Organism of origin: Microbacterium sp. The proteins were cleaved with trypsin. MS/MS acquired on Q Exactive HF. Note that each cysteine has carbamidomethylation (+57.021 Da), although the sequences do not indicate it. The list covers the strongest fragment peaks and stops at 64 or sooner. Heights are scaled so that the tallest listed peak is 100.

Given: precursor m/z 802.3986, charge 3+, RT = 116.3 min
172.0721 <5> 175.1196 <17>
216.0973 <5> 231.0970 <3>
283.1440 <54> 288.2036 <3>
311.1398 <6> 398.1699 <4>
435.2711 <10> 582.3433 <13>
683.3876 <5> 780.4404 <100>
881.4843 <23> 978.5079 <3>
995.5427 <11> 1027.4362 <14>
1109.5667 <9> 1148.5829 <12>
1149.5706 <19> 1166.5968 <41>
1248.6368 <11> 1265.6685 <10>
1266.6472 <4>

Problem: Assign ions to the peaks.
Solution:
  175.1196 y1 +R
  288.2036 y2 +L
  435.2711 y3 +F
  582.3433 y4 +F
  683.3876 y5 +T
  780.4404 y6 +P
  881.4843 y7 +T
  995.5427 y8 +N
  1109.5667 y9 +N
  1166.5968 y10 +G
  1265.6685 y11 +V
  311.1398 b2 +FY
  398.1699 b3 +S
  1027.4362 b9
  978.5079 y8-NH3
  1148.5829 y10-H2O
  1149.5706 y10-NH3
  1248.6368 y11-NH3
  283.1440 a2
  172.0721 int. GN
  216.0973 int. NT
  231.0970 int. TE

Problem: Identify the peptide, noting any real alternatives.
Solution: FYSTEGNLDIVGNNTPTFFLR
Est. probability: 99%
Lower-ranked matches: n/a

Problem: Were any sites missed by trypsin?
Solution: No.

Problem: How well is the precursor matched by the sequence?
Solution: m/z calculated: 802.3973. Resulting error: +1.7 ppm.

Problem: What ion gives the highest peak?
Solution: m/z 780.4404 = y6; the last 6 residues (PTFFLR), charge 1+.

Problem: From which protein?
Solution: Catalase (NMQ05_17620, A0ACD4B5A3, Microbacterium maritypicum), residues 114 to 134.